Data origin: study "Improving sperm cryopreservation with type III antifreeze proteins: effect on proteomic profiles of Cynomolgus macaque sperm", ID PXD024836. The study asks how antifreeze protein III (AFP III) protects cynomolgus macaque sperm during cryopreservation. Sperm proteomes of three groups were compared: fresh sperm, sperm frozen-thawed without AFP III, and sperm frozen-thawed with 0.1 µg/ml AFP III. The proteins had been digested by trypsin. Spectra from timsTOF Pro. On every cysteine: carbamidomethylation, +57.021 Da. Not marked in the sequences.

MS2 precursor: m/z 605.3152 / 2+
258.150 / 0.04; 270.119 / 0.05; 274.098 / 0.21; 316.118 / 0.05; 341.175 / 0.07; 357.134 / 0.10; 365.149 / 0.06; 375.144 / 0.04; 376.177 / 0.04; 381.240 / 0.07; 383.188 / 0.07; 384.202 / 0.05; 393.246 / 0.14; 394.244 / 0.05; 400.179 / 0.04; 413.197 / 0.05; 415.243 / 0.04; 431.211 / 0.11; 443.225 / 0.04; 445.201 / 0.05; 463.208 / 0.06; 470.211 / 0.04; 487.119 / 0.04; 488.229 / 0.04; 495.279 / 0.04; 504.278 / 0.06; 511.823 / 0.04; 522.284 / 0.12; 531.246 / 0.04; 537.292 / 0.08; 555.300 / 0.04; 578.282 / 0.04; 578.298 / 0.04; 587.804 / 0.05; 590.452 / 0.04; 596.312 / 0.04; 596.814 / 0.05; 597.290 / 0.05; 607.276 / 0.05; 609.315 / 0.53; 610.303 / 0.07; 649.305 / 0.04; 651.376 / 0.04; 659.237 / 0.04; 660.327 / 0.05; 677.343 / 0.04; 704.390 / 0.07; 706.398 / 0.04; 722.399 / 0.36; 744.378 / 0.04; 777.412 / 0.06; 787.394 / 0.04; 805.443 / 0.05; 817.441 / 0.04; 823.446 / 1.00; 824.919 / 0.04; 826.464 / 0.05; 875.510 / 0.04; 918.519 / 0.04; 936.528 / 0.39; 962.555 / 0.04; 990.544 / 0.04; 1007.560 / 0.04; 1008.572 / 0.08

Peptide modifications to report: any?
No modification to report.

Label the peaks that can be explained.
393.25 → y3
522.28 → y4
609.32 → y5
722.40 → y6
823.45 → y7
936.53 → y8
1007.56 → y9
274.10 → b3
488.23 → b5
504.28 → y4-H2O
704.39 → y6-H2O
805.44 → y7-H2O
918.52 → y8-H2O
990.54 → y9-NH3
495.28 → y9-H2O^2
596.31 → prec-H2O^2
431.21 → internal TLSE
596.81 → prec-H2O^2 13C

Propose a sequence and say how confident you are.
SDALTLSEFVK
Certainty: 99%
Other possibilities: none in contention

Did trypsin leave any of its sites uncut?
None present.